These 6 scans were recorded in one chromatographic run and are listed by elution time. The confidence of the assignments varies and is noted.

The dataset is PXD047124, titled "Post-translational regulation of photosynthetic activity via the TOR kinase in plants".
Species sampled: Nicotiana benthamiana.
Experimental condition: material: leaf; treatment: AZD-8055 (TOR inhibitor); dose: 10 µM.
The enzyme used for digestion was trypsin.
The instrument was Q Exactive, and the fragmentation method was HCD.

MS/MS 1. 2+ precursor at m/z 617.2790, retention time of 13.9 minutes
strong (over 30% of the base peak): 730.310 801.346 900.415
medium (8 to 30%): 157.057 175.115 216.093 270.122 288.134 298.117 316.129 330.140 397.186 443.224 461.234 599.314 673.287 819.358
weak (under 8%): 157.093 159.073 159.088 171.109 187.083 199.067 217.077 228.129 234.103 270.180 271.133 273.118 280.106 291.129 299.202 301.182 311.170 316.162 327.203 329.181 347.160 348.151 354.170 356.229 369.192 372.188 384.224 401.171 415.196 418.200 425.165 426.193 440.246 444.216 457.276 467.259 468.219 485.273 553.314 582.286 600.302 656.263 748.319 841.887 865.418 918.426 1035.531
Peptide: no confident match

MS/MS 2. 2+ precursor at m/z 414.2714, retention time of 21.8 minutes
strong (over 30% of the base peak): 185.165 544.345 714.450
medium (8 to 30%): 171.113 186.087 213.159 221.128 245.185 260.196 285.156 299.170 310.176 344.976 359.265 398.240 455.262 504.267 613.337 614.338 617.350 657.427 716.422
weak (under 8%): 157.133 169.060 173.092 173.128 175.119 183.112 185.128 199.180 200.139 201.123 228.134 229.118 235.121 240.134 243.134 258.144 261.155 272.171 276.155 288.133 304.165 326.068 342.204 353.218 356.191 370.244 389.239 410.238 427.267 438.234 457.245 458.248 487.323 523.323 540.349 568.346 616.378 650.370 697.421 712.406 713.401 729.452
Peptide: LGIGQVIK
Match confidence: 0.95
Fragment matches: 171.113 [b2+], 228.134 [int(GIG)], 260.196 [y2+], 285.156 [int(GQV)], 299.170 [int(IGQ)], 356.191 [int(GIGQ)], 359.265 [y3+], 398.240 [int(IGQV)], 487.323 [y4+], 540.349 [a6+], 544.345 [y5+], 568.346 [b6+], 657.427 [y6+], 697.421 [y7-NH3+], 714.450 [y7+]

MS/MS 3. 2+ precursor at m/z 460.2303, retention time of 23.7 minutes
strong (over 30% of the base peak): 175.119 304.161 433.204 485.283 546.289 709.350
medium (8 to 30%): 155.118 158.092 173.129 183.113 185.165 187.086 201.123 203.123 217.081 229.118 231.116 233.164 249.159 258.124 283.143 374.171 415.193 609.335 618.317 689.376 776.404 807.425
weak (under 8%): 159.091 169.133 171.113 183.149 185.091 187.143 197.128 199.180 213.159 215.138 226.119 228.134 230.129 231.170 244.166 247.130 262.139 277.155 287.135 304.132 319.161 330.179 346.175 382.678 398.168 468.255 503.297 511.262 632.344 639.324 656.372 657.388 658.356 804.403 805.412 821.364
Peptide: (pyro)-QVYIEER
Match confidence: 0.90
Fragment matches: 158.092 [y1-NH3+], 175.119 [y1+], 183.113 [a2+], 249.159 [int(YI-CO)], 277.155 [int(YI)], 287.135 [y2-NH3+], 304.161 [y2+], 346.175 [a3+], 374.171 [b3+], 415.193 [y3-H2O+], 433.204 [y3+], 546.289 [y4+], 709.350 [y5+]

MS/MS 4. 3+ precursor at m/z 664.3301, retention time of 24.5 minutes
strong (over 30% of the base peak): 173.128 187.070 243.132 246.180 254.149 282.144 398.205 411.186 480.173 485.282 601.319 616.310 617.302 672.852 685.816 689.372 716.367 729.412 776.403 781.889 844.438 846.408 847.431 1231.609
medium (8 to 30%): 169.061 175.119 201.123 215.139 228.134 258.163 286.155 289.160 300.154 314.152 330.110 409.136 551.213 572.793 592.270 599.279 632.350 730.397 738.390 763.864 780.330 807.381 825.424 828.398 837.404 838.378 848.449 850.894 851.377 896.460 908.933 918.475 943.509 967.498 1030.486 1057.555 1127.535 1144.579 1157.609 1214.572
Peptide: EGIEMSLSSNVDKPEEVK
Match confidence: 0.90
Fragment matches: 169.061 [b2-H2O+], 173.128 [int(SL-CO)], 187.070 [b2+], 201.123 [int(SL)], 215.139 [int(IE-CO)], 243.132 [int(IE)], 246.180 [y2+], 282.144 [b3-H2O+], 300.154 [b3+], 411.186 [b4-H2O+], 572.793 [y10++], 601.319 [y5+], 616.310 [y11++], 672.852 [y12++], 716.367 [y13++], 729.412 [y6+], 781.889 [y14++], 837.404 [y15-H2O++], 844.438 [y7+], 846.408 [y15++], 943.509 [y8+], 1057.555 [y9+], 1144.579 [y10+], 1231.609 [y11+]

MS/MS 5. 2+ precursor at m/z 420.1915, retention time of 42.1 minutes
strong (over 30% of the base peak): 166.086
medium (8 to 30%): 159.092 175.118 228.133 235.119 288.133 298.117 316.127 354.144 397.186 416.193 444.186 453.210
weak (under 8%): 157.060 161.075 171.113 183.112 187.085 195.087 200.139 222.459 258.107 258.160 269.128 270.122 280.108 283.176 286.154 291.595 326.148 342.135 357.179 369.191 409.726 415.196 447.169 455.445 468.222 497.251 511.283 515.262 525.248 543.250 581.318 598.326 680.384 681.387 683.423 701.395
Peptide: unknown

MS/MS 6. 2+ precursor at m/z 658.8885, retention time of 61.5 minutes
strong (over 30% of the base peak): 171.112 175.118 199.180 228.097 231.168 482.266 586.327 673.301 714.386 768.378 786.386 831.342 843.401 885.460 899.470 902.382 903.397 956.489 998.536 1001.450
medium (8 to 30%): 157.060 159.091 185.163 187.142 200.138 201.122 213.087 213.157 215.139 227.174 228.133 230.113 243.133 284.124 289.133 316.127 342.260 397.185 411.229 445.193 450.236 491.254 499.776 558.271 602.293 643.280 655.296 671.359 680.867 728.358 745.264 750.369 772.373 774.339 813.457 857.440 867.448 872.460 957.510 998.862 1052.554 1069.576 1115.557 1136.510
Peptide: unidentified